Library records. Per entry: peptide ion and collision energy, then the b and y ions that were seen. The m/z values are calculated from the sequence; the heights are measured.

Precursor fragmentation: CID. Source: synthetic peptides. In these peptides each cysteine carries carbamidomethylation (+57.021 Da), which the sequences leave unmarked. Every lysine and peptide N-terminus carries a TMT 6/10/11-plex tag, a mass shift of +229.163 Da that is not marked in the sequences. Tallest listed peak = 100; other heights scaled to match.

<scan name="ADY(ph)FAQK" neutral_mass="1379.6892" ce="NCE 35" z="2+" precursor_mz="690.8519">
<mass>301.207 376.276 416.234 504.334 540.752 575.371 659.264 722.440 806.332 877.369 965.469 1005.428 1080.496</mass>
<height>24.0 81.0 100.0 33.0 3.0 31.0 94.0 29.0 31.0 38.0 95.0 69.0 46.0</height>
<ann>"b1" "y1" "b2" "y2" "y6(2+)" "y3" "b3" "y4" "b4" "b5" "y5" "b6" "y6"</ann>
</scan>

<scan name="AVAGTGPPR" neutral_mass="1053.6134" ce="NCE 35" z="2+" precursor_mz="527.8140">
<mass>175.119 213.627 272.172 292.661 301.207 328.180 369.224 400.276 426.246 471.313 528.334 584.315 629.382 655.352 686.403 754.421 783.456 880.509</mass>
<height>9.0 3.0 4.0 1.0 45.0 2.0 13.0 40.0 14.0 39.0 2.0 26.0 32.0 54.0 100.0 53.0 9.0 7.0</height>
<ann>"y1" "y4(2+)" "y2" "y6(2+)" "b1" "y7(2+)" "y3" "b2" "y4" "b3" "b4" "y6" "b5" "y7" "b6" "y8" "b7" "b8"</ann>
</scan>

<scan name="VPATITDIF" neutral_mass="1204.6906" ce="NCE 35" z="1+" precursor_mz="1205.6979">
<mass>497.328 598.376 709.377 711.460 812.508 877.467 927.535 1040.619</mass>
<height>4.0 9.0 2.0 15.0 9.0 27.0 100.0 74.0</height>
<ann>"b3" "b4" "y6" "b5" "b6" "y8" "b7" "b8"</ann>
</scan>

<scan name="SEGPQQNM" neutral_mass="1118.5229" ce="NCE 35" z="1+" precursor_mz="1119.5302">
<mass>317.202 392.160 446.245 503.266 600.319 617.271 674.293 728.378 803.335 856.436 970.479</mass>
<height>2.0 2.0 45.0 19.0 6.0 14.0 11.0 46.0 5.0 75.0 100.0</height>
<ann>"b1" "y3" "b2" "b3" "b4" "y5" "y6" "b5" "y7" "b6" "b7"</ann>
</scan>

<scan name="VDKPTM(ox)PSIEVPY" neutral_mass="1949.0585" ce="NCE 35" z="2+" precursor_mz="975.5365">
<mass>444.266 573.833 665.876 722.418 753.907 786.939 801.523 804.414 836.473 885.000 898.576 951.449 1146.659 1149.550 1443.828 1506.807 1671.939</mass>
<height>5.0 2.0 2.0 4.0 1.0 33.0 3.0 20.0 100.0 6.0 1.0 2.0 4.0 1.0 1.0 3.0 3.0</height>
<ann>"b2" "b6(2+)" "b8(2+)" "b9(2+)" "y11(2+)" "b10(2+)" "b3" "y7" "b11(2+)" "b12(2+)" "b4" "y8" "b6" "y10" "b9" "y11" "b11"</ann>
</scan>

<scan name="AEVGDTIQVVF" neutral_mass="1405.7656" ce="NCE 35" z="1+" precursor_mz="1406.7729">
<mass>430.250 529.318 586.340 701.367 802.414 915.498 1043.557 1106.573 1142.625 1241.694</mass>
<height>4.0 6.0 2.0 38.0 14.0 27.0 61.0 1.0 91.0 100.0</height>
<ann>"b2" "b3" "b4" "b5" "b6" "b7" "b8" "y10" "b9" "b10"</ann>
</scan>

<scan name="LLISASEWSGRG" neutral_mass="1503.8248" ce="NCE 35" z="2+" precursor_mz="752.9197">
<mass>289.162 343.254 376.194 425.196 456.338 525.254 562.273 569.422 581.796 656.454 691.316 715.404 727.492 778.348 814.524 849.385 936.417 943.566 1049.501 1129.646 1162.585 1216.677 1273.699</mass>
<height>2.0 45.0 4.0 1.0 63.0 2.0 56.0 45.0 3.0 22.0 9.0 100.0 13.0 17.0 14.0 21.0 67.0 44.0 59.0 10.0 59.0 5.0 2.0</height>
<ann>"y3" "b1" "y4" "y8(2+)" "b2" "y10(2+)" "y5" "b3" "y11(2+)" "b4" "y6" "b11(2+)" "b5" "y7" "b6" "y8" "y9" "b7" "y10" "b8" "y11" "b9" "b10"</ann>
</scan>

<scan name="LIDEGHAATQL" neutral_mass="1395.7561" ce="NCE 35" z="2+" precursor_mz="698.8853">
<mass>260.160 343.254 361.208 432.245 447.748 456.338 483.266 503.282 518.785 527.762 569.309 571.365 633.338 640.341 757.429 826.405 894.488 941.432 965.525 1036.562 1054.516 1137.610</mass>
<height>3.0 4.0 7.0 2.0 24.0 4.0 42.0 4.0 56.0 2.0 37.0 34.0 100.0 3.0 7.0 13.0 23.0 2.0 22.0 24.0 2.0 7.0</height>
<ann>"y2" "b1" "y3" "y4" "b6(2+)" "b2" "b7(2+)" "y5" "b8(2+)" "y10(2+)" "b9(2+)" "b3" "b10(2+)" "y6" "b5" "y8" "b6" "y9" "b7" "b8" "y10" "b9"</ann>
</scan>